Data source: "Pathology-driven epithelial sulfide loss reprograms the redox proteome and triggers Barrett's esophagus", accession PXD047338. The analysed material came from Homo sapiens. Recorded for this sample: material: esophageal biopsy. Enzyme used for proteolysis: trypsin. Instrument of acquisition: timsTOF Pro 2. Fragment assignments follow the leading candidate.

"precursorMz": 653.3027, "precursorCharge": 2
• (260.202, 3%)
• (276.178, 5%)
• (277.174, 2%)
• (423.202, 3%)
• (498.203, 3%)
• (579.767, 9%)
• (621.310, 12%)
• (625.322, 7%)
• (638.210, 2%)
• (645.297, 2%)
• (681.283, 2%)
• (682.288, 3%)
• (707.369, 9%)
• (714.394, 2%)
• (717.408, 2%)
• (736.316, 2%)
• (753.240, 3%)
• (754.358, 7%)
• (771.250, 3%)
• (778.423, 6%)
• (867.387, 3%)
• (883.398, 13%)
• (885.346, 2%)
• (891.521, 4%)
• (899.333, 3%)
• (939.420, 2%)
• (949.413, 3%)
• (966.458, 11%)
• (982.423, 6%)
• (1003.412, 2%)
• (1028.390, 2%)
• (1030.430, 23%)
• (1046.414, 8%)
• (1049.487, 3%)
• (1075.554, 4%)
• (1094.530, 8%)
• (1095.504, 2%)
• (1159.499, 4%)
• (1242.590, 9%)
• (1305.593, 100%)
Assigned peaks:
m/z 260.202: y2
m/z 625.322: y5
m/z 754.358: y6
m/z 883.398: y7
m/z 1030.430: y8
m/z 579.767: y9 2+
m/z 423.202: b3
m/z 681.283: b5
m/z 1046.414: b8
m/z 1159.499: b9
m/z 1094.530: y9-CH4SO
m/z 867.387: b7-CH4SO
m/z 1028.390: b8-H2O
m/z 1305.593: precursor
Possible peptides:
1) FKM(ox)EESYDLK, 99%
Modified residues: oxidation on M3 | Calculated mass: 1304.5959 Da | Explained intensity: 64% | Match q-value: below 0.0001 | Source protein: Serpin B4 (SERPINB4, P48594) | Residues: 287-296